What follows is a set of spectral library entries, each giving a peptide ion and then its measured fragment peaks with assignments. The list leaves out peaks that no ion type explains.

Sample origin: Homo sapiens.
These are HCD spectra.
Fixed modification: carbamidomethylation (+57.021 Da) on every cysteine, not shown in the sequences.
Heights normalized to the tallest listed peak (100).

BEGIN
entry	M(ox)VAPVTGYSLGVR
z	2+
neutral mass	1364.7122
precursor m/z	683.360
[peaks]
1) [175.12,3] = y1+
2) [183.11,16] = b2-CH4SO+
3) [219.12,28] = a2+
4) [247.11,48] = b2+
5) [254.15,28] = b3-CH4SO+
6) [300.14,4] = b3-H2O+
7) [318.15,53] = b3+
8) [531.33,6] = y5+
9) [751.41,15] = y7+
10) [852.45,29] = y8+
11) [951.53,4] = y9+
12) [1048.58,100] = y10+
13) [1119.62,24] = y11+
END
Conf.: strong, 90%

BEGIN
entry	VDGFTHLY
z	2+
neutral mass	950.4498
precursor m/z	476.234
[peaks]
1) [110.07,35] = immonium H
2) [120.08,12] = immonium F
3) [136.08,7] = immonium Y
4) [182.08,9] = y1+
5) [187.11,84] = a2+
6) [211.12,7] = int TH-CO
7) [215.10,78] = b2+
8) [223.16,10] = int HL-CO
9) [239.11,40] = int TH
10) [251.15,33] = int HL
11) [272.12,13] = b3+
12) [295.17,8] = y2+
13) [352.20,25] = int THL
14) [386.18,8] = int FTH
15) [432.23,53] = y3+
16) [443.20,46] = int GFTH
17) [533.27,33] = y4+
18) [680.34,7] = y5+
19) [719.35,7] = y6-H2O+
20) [737.36,81] = y6+
21) [834.38,23] = y7-H2O+
22) [852.39,100] = y7+
END
Conf.: very strong, 99%

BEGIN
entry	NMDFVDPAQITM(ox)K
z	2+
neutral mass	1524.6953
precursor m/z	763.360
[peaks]
1) [120.08,25] = immonium F
2) [147.11,16] = y1+
3) [218.10,59] = a2+
4) [229.07,26] = b2-NH3+
5) [246.09,92] = b2+
6) [263.10,16] = int DF
7) [297.16,15] = int PAQ
8) [344.09,13] = b3-NH3+
9) [361.12,85] = b3+
10) [395.20,33] = y3+
11) [480.19,15] = a4+
12) [508.19,27] = b4+
13) [508.29,16] = y4+
14) [740.44,57] = y7-CH4SO+
15) [804.43,100] = y7+
16) [919.46,64] = y8+
17) [1018.53,36] = y9+
18) [1165.60,18] = y10+
19) [1216.62,16] = y11-CH4SO+
20) [1280.62,24] = y11+
21) [1315.61,12] = b12-CH4SO+
END
Conf.: very strong, 99%

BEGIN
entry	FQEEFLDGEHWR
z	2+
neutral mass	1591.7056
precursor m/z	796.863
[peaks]
1) [120.08,100] = immonium F
2) [175.12,15] = y1+
3) [258.11,9] = int QE
4) [259.11,28] = b2-NH3+
5) [276.14,72] = b2+
6) [361.20,26] = y2+
7) [387.15,7] = int QEE
8) [388.15,14] = b3-NH3+
9) [405.18,29] = b3+
10) [498.26,27] = y3+
11) [517.19,13] = b4-NH3+
12) [534.22,15] = b4+
13) [650.29,6] = y10-H2O++
14) [659.30,8] = y10++
15) [659.80,8] = y10++ iso1
16) [681.29,6] = b5+
17) [684.32,85] = y5+
18) [714.32,8] = y11-H2O++
19) [714.82,19] = y11-NH3++
20) [799.35,64] = y6+
21) [912.43,56] = y7+
22) [1059.51,58] = y8+
23) [1170.53,6] = y9-H2O+
24) [1188.55,40] = y9+
25) [1299.58,10] = y10-H2O+
26) [1300.58,10] = y10-H2O+ iso1
27) [1317.59,74] = y10+
END
Conf.: very strong, 99%

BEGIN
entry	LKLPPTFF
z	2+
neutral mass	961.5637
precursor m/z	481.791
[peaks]
1) [120.08,100] = immonium F
2) [166.09,44] = y1+
3) [183.15,8] = int LP-CO
4) [211.14,8] = int LP
5) [221.13,5] = int TF-CO
6) [242.19,23] = b2+
7) [249.12,5] = int TF
8) [278.15,11] = int PPT-H2O
9) [296.16,13] = int PPT
10) [313.16,25] = y2+
11) [337.26,8] = b3-H2O+
12) [355.27,17] = b3+
13) [409.25,5] = int LPPT
14) [443.23,6] = int PPTF
15) [511.26,12] = y4+
16) [608.31,62] = y5+
17) [632.41,12] = b6-H2O+
18) [650.42,13] = b6+
19) [721.40,7] = y6+
20) [769.50,5] = a7+
21) [797.50,9] = b7+
22) [849.49,5] = y7+
END
Conf.: very strong, 99%

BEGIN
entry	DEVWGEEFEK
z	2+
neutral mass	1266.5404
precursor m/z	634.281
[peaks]
1) [129.10,5] = y1-H2O+
2) [147.11,7] = y1+
3) [159.08,3] = int GE-CO
4) [159.09,15] = immonium W
5) [187.07,3] = int GE
6) [217.08,43] = a2+
7) [245.08,100] = b2+
8) [276.16,5] = y2+
9) [286.16,5] = int VW
10) [316.12,3] = int GEE
11) [316.15,3] = a3+
12) [344.15,17] = b3+
13) [423.23,13] = y3+
14) [454.20,4] = y7-NH3++
15) [462.71,3] = y7++
16) [502.20,3] = int WGEE
17) [530.23,4] = b4+
18) [552.27,8] = y4+
19) [681.31,7] = y5+
20) [738.34,50] = y6+
21) [924.42,66] = y7+
22) [1023.49,12] = y8+
END
Conf.: very strong, 99%